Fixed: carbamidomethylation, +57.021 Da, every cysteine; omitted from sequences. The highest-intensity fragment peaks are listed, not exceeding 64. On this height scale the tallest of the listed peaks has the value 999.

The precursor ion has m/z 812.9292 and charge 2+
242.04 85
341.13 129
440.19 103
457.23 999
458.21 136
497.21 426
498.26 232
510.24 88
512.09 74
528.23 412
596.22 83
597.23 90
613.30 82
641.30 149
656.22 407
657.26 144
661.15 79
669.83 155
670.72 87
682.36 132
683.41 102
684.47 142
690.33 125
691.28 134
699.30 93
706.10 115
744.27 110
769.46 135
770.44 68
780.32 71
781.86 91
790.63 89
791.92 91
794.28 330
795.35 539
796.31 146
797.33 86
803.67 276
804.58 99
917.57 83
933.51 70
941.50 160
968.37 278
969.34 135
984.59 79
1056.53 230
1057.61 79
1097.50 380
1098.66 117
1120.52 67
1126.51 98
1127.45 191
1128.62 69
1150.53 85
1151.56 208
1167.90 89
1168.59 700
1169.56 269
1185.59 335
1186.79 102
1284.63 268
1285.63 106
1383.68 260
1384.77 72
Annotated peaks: 457.23 -> y4; 528.23 -> y5; 641.30 -> y6; 941.50 -> y9; 1056.53 -> y10; 1185.59 -> y11; 1284.63 -> y12; 1383.68 -> y13; 242.04 -> b2; 341.13 -> b3; 684.47 -> b6; 984.59 -> b9; 1097.50 -> b10; 1168.59 -> b11; 510.24 -> y5-18; 1150.53 -> b11-18; 1151.56 -> b11-17; 440.19 -> b4 or y4-17; 458.21 -> y4 isotope; 1057.61 -> y10 isotope; 1098.66 -> b10 isotope; 1169.56 -> b11 isotope; 1186.79 -> y11 isotope; 1285.63 -> y12 isotope; 1384.77 -> y13 isotope
Possible sequences:
1. IQVVEDGNELAPNVK (prob. 99%)
Mass error: -1.8 ppm
Matched intensity: 50%
Bonds covered: 8 of 14
Residues whose order the peaks leave open: I1-Q2, G7-E9, P12-K15

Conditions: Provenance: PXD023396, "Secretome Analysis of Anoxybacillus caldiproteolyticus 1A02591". Organism of origin: Thermaerobacillus caldiproteolyticus. Sample details: strain: 1A02591; material: culture supernatant (secretome); medium: casein medium (0.3% casein, 0.2% yeast extract, artificial seawater, pH 7.5); time: 12 h growth at 55°C; extract: TCA/acetone precipitated proteins, trypsin digest; genome: JAEILW000000000. Protease used: trypsin. Data were collected with CID fragmentation on LTQ Orbitrap Elite. Low-resolution MS/MS; allow 0.5 m/z on fragment masses.